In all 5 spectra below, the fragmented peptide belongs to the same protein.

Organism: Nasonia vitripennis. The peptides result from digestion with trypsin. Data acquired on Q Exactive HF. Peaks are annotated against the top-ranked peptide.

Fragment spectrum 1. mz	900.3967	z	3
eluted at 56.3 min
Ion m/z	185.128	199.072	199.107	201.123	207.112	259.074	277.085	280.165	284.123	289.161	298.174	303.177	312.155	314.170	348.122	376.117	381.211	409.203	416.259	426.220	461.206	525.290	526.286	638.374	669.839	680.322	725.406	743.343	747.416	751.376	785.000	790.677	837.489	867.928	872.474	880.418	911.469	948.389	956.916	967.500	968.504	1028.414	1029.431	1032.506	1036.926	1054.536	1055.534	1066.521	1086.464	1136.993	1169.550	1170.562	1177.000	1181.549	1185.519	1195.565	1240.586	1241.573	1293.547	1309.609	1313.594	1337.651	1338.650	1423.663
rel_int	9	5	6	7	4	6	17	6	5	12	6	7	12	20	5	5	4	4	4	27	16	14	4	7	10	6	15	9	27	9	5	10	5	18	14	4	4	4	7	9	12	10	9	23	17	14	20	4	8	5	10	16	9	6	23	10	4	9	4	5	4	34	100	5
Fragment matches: y2 +NR = 289.161, y3 +H = 426.220, y4 +V = 525.290, y5 +L = 638.374, y6 +S = 725.406, y7 +F = 872.474, y8 +C(cam) = 1032.506, y9 +Y = 1195.565, y10 +N = 1309.609, y11 +N = 1423.663, y15^2+ = 956.916, y16^2+ +C(cam) = 1036.926, y17^2+ +V = 1086.464, y18^2+ +T = 1136.993, y19^2+ +P = 1185.519, y19^3+ = 790.677, y21^2+ +SE = 1293.547, b2 +IS = 201.123, y15-17^2+ = 948.389, y16-17^2+ = 1028.414, y19-17^2+ = 1177.000, b3-18 = 312.155, b4-18 = 409.203, internal-PTV-18 = 280.165, internal-PTV = 298.174
Match: ISEPTVC(cam)TNC(cam)NNNYC(cam)FSLVHNR (99%)
Likely interfering peptide: LAEM(ox)PADSGYPAYLGAR, 2+, precursor 899.42. Ions: b2 = 185.128, y3 = 303.177, b3 = 314.170, y4 = 416.259, b4 = 461.206, y7 = 747.416, y9 = 967.500, y10 = 1054.536, y13 = 1337.651

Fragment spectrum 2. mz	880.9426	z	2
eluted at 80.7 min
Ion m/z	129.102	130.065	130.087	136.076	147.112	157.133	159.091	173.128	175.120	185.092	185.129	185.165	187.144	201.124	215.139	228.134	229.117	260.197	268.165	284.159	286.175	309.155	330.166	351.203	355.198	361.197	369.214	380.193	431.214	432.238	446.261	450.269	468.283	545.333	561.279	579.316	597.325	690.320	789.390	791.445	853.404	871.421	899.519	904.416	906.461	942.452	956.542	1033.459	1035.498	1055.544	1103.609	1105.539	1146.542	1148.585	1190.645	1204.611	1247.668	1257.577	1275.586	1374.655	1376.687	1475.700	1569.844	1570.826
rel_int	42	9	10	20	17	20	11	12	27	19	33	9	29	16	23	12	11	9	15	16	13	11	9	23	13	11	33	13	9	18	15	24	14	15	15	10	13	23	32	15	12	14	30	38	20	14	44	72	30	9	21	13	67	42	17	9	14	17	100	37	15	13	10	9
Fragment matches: y1 +R = 175.120, y2 +W = 361.197, y3 +A = 432.238, y4 +E = 561.279, y5 +E = 690.320, y6 +V = 789.390, y7 +D = 904.416, y8 +E = 1033.459, y9 +I = 1146.542, y10 +E = 1275.586, y11 +V = 1374.655, y12 +T = 1475.700, b2 +LA = 185.129, b3 +T = 286.175, y10-18 = 1257.577, b3-18 = 268.165, b4-18 = 369.214, b5-18 = 468.283, b6-18 = 597.325, a2 = 157.133, internal-TV-28 = 173.128, internal-TV = 201.124, internal-VE = 229.117, internal-TVE = 330.166, internal-TTVE = 431.214, imm W = 159.091
Match: LATTVEIEDVEEAWR (99%)

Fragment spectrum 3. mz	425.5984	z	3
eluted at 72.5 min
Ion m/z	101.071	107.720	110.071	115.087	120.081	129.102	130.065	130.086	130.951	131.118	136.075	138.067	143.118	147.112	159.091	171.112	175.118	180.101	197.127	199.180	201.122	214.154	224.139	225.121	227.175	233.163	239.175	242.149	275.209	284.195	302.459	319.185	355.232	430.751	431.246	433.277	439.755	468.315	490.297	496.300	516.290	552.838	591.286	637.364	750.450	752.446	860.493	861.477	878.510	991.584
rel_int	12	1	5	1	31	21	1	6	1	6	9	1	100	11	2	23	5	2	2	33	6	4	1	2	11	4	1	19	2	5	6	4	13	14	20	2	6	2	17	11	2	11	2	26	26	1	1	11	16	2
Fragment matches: y1 +K = 147.112, y2 +K = 275.209, y4 +GT = 433.277, y5 +G = 490.297, y6 +F = 637.364, y6^2+ = 319.185, y7 +L = 750.450, y8 +Q = 878.510, y8^2+ = 439.755, y9 +L = 991.584, y9^2+ = 496.300, y10^2+ +L = 552.838, b2 +GI = 171.112, b3 +L = 284.195, y1-18 = 129.102, y1-17 = 130.086, y8-18 = 860.493, y8-17 = 861.477, y8-18^2+ = 430.751, y8-17^2+ = 431.246, a2 = 143.118, internal-IL-28 = 199.180, internal-LQ-28 = 214.154, internal-IL = 227.175, internal-LQ = 242.149, internal-LLQ = 355.232, internal-ILLQ = 468.315, imm Q = 101.071, imm F = 120.081
Match: GILLQLFGGTKK (99%)

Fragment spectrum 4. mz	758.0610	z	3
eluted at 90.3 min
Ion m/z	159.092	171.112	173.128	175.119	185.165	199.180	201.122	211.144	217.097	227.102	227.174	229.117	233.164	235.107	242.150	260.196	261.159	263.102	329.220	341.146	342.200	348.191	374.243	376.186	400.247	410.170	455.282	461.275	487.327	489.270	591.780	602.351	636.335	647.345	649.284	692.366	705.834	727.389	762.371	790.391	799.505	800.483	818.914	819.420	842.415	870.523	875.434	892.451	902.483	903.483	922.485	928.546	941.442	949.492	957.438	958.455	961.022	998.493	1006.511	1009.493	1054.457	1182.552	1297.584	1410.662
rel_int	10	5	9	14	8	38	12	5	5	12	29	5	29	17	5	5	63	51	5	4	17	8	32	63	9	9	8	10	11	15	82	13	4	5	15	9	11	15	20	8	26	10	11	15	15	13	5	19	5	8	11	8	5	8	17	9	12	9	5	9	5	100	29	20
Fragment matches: y5 = 727.389, y6 +D = 842.415, y7 +D = 957.438, y9 +PQ = 1182.552, y9^2+ = 591.780, y10 +D = 1297.584, y11 +L = 1410.662, y11^2+ = 705.834, y12^2+ +I = 762.371, y13^2+ +L = 818.914, y14^2+ +F = 892.451, b2 +FD = 263.102, b3 +L = 376.186, b4 +I = 489.270, b5 +F = 636.335, a2 = 235.107, a3 = 348.191, a4 = 461.275, internal-LI-28 = 199.180, internal-DL-28 = 201.122, internal-LI = 227.174, internal-DL = 229.117, internal-IF-28 = 233.164, internal-IF = 261.159, internal-DPQ = 341.146, internal-DLI = 342.200, internal-LIF = 374.243, internal-LILD = 455.282, internal-LIFL = 487.327, y13^2+ isotope = 819.420
Match: FDLIFLILDPQDDYFNRK (99%)

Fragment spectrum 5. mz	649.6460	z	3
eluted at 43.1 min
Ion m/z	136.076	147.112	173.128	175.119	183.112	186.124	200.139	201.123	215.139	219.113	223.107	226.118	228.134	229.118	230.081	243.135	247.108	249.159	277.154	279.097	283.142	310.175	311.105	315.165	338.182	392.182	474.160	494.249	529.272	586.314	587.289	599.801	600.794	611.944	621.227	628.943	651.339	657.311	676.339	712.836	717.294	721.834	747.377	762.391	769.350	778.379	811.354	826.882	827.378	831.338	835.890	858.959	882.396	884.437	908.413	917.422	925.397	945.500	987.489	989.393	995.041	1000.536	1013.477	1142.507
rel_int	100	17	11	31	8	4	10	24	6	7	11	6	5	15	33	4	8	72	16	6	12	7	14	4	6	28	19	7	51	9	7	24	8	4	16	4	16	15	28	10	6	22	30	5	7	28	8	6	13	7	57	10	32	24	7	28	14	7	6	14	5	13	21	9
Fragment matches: y1 +R = 175.119, y4 +PQE = 529.272, y5 +F = 676.339, y6 +A = 747.377, y7 +H = 884.437, y8 +E = 1013.477, y10^2+ +GK = 599.801, y11^2+ +D = 657.311, y12^2+ +E = 721.834, y13^2+ +L = 778.379, y14^2+ +D = 835.890, y15^2+ +Y = 917.422, b2 +LY = 277.154, b3 +D = 392.182, y12-18^2+ = 712.836, y14-18^2+ = 826.882, y14-17^2+ = 827.378, y15-18^2+ = 908.413, a2 = 249.159, internal-GK = 186.124, internal-DL-28 = 201.123, internal-LE-28 = 215.139, internal-AF = 219.113, internal-PQ = 226.118, internal-DL = 229.118, internal-LE = 243.135, internal-YD = 279.097, internal-GKE = 315.165, imm Y = 136.076
Match: LYDLEDGKEHAFPQER (99%)

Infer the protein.
DNA replication licensing factor MCM4 (A0A7M7G9M3).

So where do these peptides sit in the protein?
ISEPTVCTNCNNNYCFSLVHNR (339-360), LYDLEDGKEHAFPQER (446-461), GILLQLFGGTKK (495-506), FDLIFLILDPQDDYFNRK (660-677), LATTVEIEDVEEAWR (765-779).

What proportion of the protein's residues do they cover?
83 of 882 amino acid residues (9%).